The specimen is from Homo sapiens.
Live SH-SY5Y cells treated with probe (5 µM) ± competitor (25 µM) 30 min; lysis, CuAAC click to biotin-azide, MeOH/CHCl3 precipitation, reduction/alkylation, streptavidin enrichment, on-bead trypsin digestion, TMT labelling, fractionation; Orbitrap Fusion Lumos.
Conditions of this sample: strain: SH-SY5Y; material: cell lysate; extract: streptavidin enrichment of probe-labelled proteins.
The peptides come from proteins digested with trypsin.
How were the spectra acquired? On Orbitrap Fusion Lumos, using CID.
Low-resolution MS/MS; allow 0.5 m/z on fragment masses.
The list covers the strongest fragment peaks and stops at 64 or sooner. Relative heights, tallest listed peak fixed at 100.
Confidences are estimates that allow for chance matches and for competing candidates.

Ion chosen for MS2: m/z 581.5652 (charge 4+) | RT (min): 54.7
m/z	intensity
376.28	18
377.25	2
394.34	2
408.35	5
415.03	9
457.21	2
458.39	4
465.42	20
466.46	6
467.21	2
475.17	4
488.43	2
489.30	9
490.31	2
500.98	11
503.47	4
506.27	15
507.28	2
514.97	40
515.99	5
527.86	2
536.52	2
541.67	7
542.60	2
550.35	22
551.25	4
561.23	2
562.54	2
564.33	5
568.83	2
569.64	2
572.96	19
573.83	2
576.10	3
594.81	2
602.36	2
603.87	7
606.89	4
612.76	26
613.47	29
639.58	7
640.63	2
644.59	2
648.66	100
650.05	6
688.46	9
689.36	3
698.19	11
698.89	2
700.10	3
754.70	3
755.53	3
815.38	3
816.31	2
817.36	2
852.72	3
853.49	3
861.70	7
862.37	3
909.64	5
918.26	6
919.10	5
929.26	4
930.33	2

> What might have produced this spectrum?
IM(+15.99)RPDDANVAGNVHGGTILK(+229.16) 99%

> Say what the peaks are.
376.28: y1, 377.25: y1 M+1, 465.42: b8++, 489.30: y2, 490.31: y2 M+1, 514.97: b9++, 550.35: b10++, 612.76: y10++ or b18+++, 648.66: y11++, 688.46: y18+++, 698.19: y12++, 815.38: b7, 816.31: b7 M+1